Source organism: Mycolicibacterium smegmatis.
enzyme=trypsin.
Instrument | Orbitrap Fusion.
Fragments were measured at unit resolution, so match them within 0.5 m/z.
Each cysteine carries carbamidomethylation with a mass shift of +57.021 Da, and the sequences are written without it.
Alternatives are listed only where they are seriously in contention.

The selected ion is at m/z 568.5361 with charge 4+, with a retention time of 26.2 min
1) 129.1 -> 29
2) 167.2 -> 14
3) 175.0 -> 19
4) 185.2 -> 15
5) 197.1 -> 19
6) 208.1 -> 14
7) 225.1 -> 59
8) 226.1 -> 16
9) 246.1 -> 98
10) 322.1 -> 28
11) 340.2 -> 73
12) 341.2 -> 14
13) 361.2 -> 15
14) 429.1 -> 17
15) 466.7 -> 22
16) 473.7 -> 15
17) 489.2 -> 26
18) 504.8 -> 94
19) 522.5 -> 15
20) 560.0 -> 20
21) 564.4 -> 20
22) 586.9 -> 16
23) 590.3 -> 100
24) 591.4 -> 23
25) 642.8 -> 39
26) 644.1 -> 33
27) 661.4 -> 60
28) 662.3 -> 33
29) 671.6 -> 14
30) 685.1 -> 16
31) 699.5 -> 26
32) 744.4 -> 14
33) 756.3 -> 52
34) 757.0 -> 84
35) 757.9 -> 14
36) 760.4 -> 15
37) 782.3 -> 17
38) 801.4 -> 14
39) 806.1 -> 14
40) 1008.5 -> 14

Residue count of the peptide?
Residue count: 20.

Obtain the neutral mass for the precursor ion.
2270.115 Da, obtained as 4 × (m/z − 1.00728).

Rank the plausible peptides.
{"SHDPETHVRPQINVATQDAR": "very strong, 99%"}

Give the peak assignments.
* 175.0 = y1
* 197.1 = a2
* 225.1 = b2
* 246.1 = y2
* 322.1 = b3-H2O
* 340.2 = b3
* 361.2 = y3
* 466.7 = b12³⁺
* 489.2 = y4
* 504.8 = b13³⁺
* 590.3 = y5
* 591.4 = y5 M+1
* 642.8 = b11²⁺
* 661.4 = y6
* 662.3 = y6 M+1
* 685.1 = y12²⁺
* 699.5 = b12²⁺
* 756.3 = b13²⁺
* 760.4 = y7
* 806.1 = b14²⁺

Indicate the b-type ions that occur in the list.
b2, b3, b11, b12, b13 and b14.

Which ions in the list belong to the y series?
y1, y2, y3, y4, y5, y6, y7 and y12.